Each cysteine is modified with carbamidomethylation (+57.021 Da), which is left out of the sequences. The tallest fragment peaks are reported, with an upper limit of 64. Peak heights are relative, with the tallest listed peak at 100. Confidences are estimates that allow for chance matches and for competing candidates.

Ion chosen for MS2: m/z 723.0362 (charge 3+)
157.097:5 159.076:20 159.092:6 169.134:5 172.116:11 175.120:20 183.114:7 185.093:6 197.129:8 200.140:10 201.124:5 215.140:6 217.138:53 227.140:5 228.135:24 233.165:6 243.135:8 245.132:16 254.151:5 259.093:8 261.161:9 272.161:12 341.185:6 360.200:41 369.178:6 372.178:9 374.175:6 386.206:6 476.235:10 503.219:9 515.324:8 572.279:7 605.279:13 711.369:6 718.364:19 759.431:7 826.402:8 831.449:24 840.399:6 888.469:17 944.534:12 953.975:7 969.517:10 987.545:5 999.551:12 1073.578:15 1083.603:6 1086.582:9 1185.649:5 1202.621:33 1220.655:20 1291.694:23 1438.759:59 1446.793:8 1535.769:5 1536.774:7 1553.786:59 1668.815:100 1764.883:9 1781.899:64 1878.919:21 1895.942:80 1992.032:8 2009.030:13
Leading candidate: SALNLDDFAHLIERPDGGAR
Certainty: 0.99
Molecular formula: C93H147N29O31; Calculated monoisotopic mass: 2166.0818 Da; Error: +2.3 ppm; Share of listed intensity explained: 61%; Cleavages seen: 12 of 19; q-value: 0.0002; Protein match: Nicotinate-nucleotide--dimethylbenzimidazole phosphoribosyltransferase (cobU1, A0ABY3Z9E9); Organism: Streptomyces rimosus
Peaks accounted for: 159.076 = b2; 175.120 = y1; 200.140 = int. LN-CO; 215.140 = int. IE-CO; 228.135 = int. LN; 243.135 = int. IE; 254.151 = b3-H2O; 272.161 = b3; 360.200 = y4; 369.178 = b4-NH3; 386.206 = b4; 572.279 = y6; 826.402 = y15-NH3++; 840.399 = y8-NH3; 1083.603 = y10; 1220.655 = y11; 1291.694 = y12; 1438.759 = y13; 1535.769 = y14-H2O; 1536.774 = y14-NH3; 1553.786 = y14; 1668.815 = y15; 1764.883 = y16-NH3; 1781.899 = y16; 1878.919 = y17-NH3; 1895.942 = y17; 2009.030 = y18

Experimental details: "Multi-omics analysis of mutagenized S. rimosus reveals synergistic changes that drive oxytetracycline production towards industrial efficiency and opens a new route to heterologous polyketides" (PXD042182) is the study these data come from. The sample was prepared from Streptomyces rimosus subsp. rimosus. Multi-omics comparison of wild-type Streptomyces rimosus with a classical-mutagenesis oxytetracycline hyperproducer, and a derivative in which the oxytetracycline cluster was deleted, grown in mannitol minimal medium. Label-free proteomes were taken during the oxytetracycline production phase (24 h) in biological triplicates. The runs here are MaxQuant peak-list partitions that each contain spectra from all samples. Conditions of this sample: material: cells. The protein sample was treated with trypsin for digestion. The data come from Q Exactive HF. The peak lists were processed by MaxQuant, which moves fragments of known charge to their 1+ m/z.